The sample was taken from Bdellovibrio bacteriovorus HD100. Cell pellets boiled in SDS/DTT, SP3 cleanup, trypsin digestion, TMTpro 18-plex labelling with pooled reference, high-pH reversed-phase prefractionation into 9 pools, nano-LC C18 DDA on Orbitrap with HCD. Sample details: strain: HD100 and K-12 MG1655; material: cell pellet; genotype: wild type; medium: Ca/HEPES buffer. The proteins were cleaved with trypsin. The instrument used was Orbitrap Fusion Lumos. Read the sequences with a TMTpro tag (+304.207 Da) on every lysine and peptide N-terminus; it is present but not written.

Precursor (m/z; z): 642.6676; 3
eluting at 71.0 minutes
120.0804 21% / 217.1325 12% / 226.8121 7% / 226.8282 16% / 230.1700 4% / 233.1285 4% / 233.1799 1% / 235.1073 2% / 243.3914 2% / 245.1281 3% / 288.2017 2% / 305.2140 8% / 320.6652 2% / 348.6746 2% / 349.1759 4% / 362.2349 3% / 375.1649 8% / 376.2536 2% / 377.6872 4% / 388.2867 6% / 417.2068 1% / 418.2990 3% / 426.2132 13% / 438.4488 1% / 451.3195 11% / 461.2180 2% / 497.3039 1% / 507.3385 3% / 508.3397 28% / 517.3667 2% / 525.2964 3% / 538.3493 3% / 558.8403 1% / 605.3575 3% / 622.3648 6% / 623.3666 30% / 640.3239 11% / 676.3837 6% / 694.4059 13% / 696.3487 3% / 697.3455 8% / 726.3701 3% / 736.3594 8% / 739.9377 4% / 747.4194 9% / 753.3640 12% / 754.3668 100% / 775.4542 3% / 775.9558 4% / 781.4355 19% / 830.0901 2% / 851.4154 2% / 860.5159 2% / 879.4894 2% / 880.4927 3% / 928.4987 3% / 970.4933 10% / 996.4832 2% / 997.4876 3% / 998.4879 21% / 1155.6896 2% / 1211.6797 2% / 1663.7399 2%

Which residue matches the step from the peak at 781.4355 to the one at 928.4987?
gap=147.0632; residue=phenylalanine (F); residue mass=147.0684

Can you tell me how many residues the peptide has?
13 residues in total.

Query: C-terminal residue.
Lysine [K].

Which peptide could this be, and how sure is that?
GYDGGPFFSADGK (very high)

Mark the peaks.
754.3668 = b5; 623.3666 = y3; 508.3397 = y2; 998.4879 = b7; 120.0804 = immonium F; 781.4355 = y5; 694.4059 = y4; 217.1325 = internal PF-CO; 451.3195 = y1; 640.3239 = b3; 970.4933 = a7; 305.2140 = intact tag; 736.3594 = b5-H2O; 697.3455 = b4; 525.2964 = b2; 726.3701 = a5; 245.1281 = internal PF; 605.3575 = y3-H2O; 362.2349 = b1; 928.4987 = y6; 851.4154 = b6; 235.1073 = internal FS; 497.3039 = a2

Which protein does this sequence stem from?
Component of the Tol biopolymer transport system (Bd2053, Q6MLF8), residues 244 to 256.

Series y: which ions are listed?
y1, y2, y3, y4, y5 and y6.

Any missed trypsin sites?
Missed cleavages: none.

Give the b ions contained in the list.
b1, b2, b3, b4, b5, b6 and b7.